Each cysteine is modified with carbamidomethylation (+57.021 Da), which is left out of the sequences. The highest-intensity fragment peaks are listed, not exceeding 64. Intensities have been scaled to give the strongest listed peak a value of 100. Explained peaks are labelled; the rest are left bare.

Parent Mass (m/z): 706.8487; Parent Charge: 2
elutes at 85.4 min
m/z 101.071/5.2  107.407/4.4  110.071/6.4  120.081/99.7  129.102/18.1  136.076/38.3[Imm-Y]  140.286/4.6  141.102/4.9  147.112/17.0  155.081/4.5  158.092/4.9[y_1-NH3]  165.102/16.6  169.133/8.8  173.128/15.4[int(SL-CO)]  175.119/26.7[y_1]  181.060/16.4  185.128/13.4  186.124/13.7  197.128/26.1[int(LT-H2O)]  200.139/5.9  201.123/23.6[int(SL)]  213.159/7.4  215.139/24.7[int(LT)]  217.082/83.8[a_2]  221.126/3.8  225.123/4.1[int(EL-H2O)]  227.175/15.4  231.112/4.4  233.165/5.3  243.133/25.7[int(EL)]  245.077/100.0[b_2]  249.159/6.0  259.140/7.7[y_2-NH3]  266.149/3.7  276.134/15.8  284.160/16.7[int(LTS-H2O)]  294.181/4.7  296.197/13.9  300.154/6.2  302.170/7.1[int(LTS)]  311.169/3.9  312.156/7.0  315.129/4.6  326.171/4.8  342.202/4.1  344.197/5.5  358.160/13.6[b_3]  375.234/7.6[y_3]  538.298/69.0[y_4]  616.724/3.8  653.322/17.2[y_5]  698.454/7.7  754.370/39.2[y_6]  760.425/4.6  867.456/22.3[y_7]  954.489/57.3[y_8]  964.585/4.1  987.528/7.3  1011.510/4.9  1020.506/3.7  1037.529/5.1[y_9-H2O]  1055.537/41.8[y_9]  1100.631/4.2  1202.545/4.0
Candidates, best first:
  DELTSLTDYVTR [99%]
Theoretical neutral mass: 1411.6831 Da
Precursor mass error: -0.2 ppm
Matched intensity: 63%
Backbone bonds with an ion: 9 of 11
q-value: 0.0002
Specificity: one end was not made by the enzyme

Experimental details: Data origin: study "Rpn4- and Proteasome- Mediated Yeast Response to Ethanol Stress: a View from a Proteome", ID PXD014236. Sampled organism(s): Saccharomyces cerevisiae. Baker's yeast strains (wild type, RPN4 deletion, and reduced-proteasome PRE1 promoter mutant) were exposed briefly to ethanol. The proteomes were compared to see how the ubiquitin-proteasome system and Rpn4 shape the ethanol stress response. Conditions of this sample: medium: YPD. The protease used was trypsin. Source instrument: Q Exactive HF.